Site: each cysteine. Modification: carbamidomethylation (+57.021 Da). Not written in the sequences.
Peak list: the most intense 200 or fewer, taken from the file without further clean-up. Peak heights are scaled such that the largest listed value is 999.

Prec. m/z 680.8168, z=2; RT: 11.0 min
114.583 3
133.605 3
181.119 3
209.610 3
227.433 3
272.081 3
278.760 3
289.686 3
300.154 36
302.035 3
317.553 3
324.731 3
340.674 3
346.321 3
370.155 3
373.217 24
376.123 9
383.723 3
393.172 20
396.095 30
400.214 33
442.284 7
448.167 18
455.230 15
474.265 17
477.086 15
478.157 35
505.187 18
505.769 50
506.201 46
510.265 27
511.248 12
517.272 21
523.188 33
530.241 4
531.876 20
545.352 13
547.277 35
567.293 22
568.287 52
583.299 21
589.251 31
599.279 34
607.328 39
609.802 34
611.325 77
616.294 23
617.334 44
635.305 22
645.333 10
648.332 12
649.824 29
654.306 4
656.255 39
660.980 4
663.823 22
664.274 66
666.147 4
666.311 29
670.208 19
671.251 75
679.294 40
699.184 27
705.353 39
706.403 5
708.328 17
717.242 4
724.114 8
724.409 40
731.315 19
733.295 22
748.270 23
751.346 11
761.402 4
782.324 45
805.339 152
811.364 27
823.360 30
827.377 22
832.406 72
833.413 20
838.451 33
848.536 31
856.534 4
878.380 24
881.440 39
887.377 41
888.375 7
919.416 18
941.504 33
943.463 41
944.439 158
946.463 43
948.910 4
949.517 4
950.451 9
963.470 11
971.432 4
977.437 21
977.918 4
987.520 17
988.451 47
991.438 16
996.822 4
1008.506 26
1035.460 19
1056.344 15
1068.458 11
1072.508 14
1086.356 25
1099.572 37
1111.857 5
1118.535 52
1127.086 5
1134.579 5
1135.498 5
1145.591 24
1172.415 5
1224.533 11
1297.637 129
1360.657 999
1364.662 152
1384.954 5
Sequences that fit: {"M[+15.9949]NNFNLHTPTR": "90%"}
Mods: oxidation on M1
Chemical formula: C57H89N19O18S
Theoretical neutral mass: 1359.6354 Da
Mass error: -12.0 ppm
Backbone bonds with an ion: 7 of 10
Peak labels: 611.325 is y5, 887.377 is b7, 724.409 is y6, 1099.572 is y9, 523.188 is b4, 838.451 is y7, 373.217 is y3, 733.295 is b6-NH3, 505.187 is b4-H2O, 474.265 is y4, 1068.458 is b9-NH3, 376.123 is b3, 888.375 is b7 13C, 706.403 is y6-H2O

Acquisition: Proteins were digested with trypsin. MS used: timsTOF Pro.